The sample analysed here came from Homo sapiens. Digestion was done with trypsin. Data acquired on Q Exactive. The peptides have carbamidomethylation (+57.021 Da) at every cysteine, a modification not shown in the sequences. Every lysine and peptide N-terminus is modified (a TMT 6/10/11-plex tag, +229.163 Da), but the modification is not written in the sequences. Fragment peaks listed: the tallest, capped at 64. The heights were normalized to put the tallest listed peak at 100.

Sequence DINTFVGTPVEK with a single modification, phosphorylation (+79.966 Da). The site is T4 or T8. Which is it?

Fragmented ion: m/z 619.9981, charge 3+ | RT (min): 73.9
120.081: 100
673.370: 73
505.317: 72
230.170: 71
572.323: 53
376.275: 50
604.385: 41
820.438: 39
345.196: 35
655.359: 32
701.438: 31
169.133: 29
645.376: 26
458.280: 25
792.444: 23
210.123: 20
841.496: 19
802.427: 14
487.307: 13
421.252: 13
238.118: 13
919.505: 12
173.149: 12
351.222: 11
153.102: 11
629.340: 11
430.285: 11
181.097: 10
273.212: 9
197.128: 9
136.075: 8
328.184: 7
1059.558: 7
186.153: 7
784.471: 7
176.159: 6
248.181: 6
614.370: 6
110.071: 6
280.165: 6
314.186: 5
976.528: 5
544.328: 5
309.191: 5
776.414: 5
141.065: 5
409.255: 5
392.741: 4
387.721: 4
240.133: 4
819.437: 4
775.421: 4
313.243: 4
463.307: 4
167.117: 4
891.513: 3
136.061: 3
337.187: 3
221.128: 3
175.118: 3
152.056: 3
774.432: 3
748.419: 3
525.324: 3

T8, not T4, is consistent with b4+ at 673.370, b5+ at 820.438 and b6+ at 919.505. Result: site T8, DINTFVGT(+79.97)PVEK.

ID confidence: 99%
Interpreted peaks:
  120.081 imm. F
  169.133 internal PV-CO
  197.128 internal PV
  230.170 tag ion
  345.196 b1+
  351.222 y4++
  376.275 y1+
  392.741 y5-H3PO4++
  421.252 y6-H3PO4++
  430.285 a2+
  458.280 b2+
  487.307 y2-H2O+
  505.317 y2+
  544.328 a3+
  572.323 b3+
  604.385 y3+
  645.376 a4+
  655.359 b4-H2O+
  673.370 b4+
  701.438 y4+
  784.471 y5-H3PO4+
  792.444 a5+
  802.427 b5-H2O+
  820.438 b5+
  841.496 y6-H3PO4+
  891.513 a6+
  919.505 b6+
  976.528 b7+
  1059.558 b8-H3PO4+